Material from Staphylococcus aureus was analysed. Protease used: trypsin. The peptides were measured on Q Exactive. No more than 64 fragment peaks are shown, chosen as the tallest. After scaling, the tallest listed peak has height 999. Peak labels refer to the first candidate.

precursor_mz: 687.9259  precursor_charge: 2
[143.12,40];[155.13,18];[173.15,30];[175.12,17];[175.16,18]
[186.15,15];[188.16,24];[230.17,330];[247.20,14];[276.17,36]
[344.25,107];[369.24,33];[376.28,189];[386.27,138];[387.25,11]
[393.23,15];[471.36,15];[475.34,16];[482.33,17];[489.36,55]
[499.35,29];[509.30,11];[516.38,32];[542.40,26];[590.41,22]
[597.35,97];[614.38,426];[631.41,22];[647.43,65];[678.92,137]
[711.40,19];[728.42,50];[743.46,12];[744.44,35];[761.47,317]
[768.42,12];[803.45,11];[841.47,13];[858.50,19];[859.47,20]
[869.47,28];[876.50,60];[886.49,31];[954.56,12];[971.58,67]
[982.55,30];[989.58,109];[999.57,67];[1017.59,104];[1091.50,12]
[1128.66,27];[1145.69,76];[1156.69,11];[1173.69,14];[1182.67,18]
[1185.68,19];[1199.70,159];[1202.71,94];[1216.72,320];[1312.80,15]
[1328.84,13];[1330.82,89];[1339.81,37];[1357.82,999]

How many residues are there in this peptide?
Its length is 8 residues.

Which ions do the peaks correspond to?
230.17: cleaved tag | 376.28: y1 | 386.27: b1 | 471.36: a2 | 482.33: b2-NH3 | 489.36: y2 | 499.35: b2 | 590.41: y3 | 597.35: b3-NH3 | 614.38: b3 | 647.43: y4 | 678.92: precursor-H2O++ | 711.40: b4-NH3 | 728.42: b4 | 743.46: y5-H2O | 744.44: y5-NH3 | 761.47: y5 | 768.42: b5-NH3 | 858.50: a6 | 859.47: y6-NH3 | 869.47: b6-NH3 | 876.50: y6 | 886.49: b6 | 971.58: a7 | 982.55: b7-NH3 | 989.58: y7 | 999.57: b7

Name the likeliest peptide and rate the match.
{"(+229.16)-RIDNGTLK(+229.16)": "very high"}

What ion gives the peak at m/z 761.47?
What appears at m/z 761.47 is y5, namely the last 5 residues (NGTLK), charge 1+.

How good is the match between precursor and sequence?
From the calculated m/z, 687.9271, an error of -1.7 ppm follows.

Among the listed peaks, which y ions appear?
y1, y2, y3, y4, y5, y6 and y7.

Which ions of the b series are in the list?
b1, b2, b3, b4, b6 and b7.